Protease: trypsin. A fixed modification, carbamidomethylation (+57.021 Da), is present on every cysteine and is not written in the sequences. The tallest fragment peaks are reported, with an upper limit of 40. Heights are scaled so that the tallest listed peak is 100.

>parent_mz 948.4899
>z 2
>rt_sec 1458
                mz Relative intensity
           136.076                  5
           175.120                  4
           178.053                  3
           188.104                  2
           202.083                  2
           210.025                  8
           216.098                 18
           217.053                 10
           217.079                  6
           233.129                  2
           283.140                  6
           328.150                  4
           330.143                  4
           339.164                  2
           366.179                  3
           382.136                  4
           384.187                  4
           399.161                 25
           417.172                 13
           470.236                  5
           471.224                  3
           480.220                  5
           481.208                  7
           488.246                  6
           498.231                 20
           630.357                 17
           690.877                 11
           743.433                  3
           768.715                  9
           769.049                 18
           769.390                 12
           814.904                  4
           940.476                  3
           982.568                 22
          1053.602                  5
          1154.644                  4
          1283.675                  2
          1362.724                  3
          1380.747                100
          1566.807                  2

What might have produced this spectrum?
#1 NTNSVPETAPAAIPETKR - very likely, 90%

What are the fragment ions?
y13+ (1380.747), b4-H2O+ (399.161), y9+ (982.568), b5-H2O+ (498.231), b2+ (216.098), y5+ (630.357), b4+ (417.172), y13++ (690.877), y10+ (1053.602), y11+ (1154.644), y1+ (175.120), b3+ (330.143), PET internal (328.150), y6+ (743.433), y13-H2O+ (1362.724), y12+ (1283.675), NS internal (202.083), a2+ (188.104)

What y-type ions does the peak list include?
y1, y5, y6, y9, y10, y11, y12 and y13.

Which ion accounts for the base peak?
Identity of m/z 1380.747: y13+ - the last 13 residues (PETAPAAIPETKR), charge 1+.

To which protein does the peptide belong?
Double-stranded RNA-specific adenosine deaminase (ADAR, P55265), residues 368 to 385.

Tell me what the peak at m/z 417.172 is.
The peak at m/z 417.172 comes from b4+, that is, the first 4 residues (NTNS), charge 1+.